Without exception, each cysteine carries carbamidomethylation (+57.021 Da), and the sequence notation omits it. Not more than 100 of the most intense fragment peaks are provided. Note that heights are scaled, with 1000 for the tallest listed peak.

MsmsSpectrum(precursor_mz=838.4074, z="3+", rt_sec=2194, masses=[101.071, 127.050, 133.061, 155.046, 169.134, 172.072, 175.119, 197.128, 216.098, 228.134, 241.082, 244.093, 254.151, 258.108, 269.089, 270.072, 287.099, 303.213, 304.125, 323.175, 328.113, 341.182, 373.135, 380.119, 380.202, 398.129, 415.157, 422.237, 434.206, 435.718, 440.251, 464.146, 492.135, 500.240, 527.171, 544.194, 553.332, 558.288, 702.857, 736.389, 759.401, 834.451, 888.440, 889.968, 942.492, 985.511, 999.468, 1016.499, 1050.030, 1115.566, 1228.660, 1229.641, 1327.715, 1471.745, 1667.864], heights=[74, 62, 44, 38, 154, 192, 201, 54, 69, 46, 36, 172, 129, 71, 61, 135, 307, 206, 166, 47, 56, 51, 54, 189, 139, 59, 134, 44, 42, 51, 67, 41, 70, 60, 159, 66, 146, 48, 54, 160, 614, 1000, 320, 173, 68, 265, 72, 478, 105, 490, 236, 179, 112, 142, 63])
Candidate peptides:
* GNDQESSQPVGSVIVQEPTEEKR, probability 99%
PTMs: none
Molecular formula: C103H169N31O42
Precursor error: -1.5 ppm
Explained intensity: 84%
Backbone bonds with an ion: 14 of 22
Neutral mass: 2512.200 Da
Ion assignments:
y15^2	834.451
y6	759.401
y9	1115.566
y8	1016.499
y7	888.440
b3	287.099
y18^2	985.511
y10	1228.660
y2	303.213
y1	175.119
b2	172.072
y16-17^2	889.968
int. DQ	244.093
y13^2	736.389
b5-17	527.171
int. PV-28	169.134
int. PVGSVI	553.332
y6^2	380.202
b3-17	270.072
b4	415.157
int. PVG	254.151
y11	1327.715
y19^2	1050.030
Q immonium	101.071
y8-17	999.468
int. QE	258.108
int. SQ	216.098
int. PVGSV	440.251
b5	544.194
b3-18	269.089
y8-17^2	500.240
b4-17	398.129
int. DQE	373.135
int. PV	197.128
int. PVGS	341.182
y7-18^2	435.718
y9^2	558.288
int. VQ	228.134
b2-17	155.046

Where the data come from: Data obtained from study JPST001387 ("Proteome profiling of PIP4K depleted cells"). The sample derives from Homo sapiens. Conditions of this sample: strain: U2OS; material: cells. Cleaved with trypsin. Measured on Q Exactive.